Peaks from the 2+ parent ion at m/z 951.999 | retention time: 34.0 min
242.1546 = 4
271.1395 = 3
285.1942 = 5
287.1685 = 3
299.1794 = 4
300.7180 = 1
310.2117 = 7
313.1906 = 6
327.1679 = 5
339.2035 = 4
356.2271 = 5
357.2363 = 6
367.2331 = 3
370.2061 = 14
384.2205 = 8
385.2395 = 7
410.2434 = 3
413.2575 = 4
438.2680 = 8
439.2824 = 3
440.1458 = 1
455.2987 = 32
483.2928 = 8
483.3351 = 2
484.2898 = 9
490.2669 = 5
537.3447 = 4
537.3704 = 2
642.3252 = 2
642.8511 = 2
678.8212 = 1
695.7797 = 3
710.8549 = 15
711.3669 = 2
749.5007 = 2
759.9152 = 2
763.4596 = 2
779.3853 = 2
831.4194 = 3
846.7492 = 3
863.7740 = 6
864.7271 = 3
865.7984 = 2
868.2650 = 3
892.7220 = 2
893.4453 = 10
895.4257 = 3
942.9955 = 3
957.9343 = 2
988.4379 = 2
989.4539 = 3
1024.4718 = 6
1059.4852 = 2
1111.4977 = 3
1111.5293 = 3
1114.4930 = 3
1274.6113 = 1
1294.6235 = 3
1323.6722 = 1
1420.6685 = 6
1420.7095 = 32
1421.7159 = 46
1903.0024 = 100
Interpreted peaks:
mz,ion
779.3853,y8
893.4453,y9
1024.4718,y10
1111.4977,y11
1323.6722,y13
1420.7095,y14
710.8549,y14^2
831.4194,y17^2
242.1546,b3
313.1906,b4
370.2061,b5
483.2928,b6
285.1942,a4
455.2987,a6
942.9955,precursor-18^2
1903.0024,precursor
287.1685,ASK internal
310.2117,IPV internal
339.2035,AGIP internal
367.2331,GIPV internal
642.3252,PVISMN internal
1421.7159,y14 M+1
First choice: AVAAGIPVISMNSGSDASKK, probability 90%
Calculated monoisotopic mass: 1901.9881 Da | Share of listed intensity explained: 68% | Bonds covered: 9 of 19 | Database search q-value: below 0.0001 | Observed mass: 1901.983 Da | Order not fixed by the main ion series: A1-A3, V8-I9, S13-K20

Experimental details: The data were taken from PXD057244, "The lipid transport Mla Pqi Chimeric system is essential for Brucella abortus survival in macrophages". The sample comes from Brucella abortus. Experimental condition: material: cell lysate; extract: Strep-tag affinity pull-down of MpcA (MagStrep XT beads). The enzyme used for digestion was trypsin. The instrument used was timsTOF Pro.